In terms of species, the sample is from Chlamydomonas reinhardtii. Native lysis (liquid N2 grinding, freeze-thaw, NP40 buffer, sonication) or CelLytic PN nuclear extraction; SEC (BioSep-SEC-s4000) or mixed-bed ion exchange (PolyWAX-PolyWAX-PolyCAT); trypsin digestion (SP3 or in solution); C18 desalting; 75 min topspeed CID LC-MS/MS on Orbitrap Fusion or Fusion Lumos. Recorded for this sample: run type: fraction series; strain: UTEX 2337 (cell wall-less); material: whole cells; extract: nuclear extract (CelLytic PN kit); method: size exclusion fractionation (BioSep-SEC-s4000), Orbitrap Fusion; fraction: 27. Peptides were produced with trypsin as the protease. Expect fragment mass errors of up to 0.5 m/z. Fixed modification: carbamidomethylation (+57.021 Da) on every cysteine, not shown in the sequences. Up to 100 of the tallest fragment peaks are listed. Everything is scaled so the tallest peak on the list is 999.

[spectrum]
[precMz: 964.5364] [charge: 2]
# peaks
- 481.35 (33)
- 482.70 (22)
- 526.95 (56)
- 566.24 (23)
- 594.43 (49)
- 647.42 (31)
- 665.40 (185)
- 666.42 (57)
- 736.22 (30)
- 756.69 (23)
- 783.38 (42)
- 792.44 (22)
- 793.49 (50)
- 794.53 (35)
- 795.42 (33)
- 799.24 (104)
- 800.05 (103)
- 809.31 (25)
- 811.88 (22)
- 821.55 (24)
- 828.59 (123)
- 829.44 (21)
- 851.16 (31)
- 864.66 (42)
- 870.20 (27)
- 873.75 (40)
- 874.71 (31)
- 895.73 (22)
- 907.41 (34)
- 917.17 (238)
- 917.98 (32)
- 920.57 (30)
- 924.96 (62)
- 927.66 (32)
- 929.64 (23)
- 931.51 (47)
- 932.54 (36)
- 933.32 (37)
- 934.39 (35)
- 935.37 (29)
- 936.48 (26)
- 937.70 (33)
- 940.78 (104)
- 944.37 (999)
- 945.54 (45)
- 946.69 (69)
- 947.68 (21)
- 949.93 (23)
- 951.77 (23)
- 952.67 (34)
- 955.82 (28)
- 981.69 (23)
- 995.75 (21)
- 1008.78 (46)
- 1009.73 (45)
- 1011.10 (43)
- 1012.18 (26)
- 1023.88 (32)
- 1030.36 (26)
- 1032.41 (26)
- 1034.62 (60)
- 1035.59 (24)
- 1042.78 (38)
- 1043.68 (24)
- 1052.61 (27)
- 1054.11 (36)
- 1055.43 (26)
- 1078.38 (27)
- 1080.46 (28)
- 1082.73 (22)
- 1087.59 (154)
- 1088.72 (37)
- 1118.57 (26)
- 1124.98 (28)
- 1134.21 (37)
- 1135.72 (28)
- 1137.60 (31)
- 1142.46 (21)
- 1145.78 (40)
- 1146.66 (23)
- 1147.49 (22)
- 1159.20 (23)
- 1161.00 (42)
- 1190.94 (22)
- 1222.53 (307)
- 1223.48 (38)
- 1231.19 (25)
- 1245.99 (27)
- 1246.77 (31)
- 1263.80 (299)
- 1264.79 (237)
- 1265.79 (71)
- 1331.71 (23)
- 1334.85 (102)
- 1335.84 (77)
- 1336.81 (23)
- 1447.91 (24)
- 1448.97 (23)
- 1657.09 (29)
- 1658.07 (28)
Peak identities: y13 at 1263.80, y14 at 1334.85, y15 at 1447.91, b4 at 481.35, b5 at 594.43, b6 at 665.40, b9 at 920.57, b12 at 1145.78, b17 at 1657.09, y13-NH3 at 1246.77, b6-H2O at 647.42, b6 13C at 666.42, b12 13C at 1146.66, y13 13C at 1264.79, y14 13C at 1335.84, y15 13C at 1448.97, b17 13C at 1658.07
Proposed sequence: THLEIAPGTGPAPTTLVPR
Probability correct: 0.90
Modified residues: none | Explained intensity: 22% | Cleavages seen: 6 of 18 | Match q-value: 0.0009 | Organism: Chlamydomonas reinhardtii | Neutral mass: 1927.058 Da | Residues the ladder does not order: T1-E4, P7-T9, G10-A12, P13-V17, P18-R19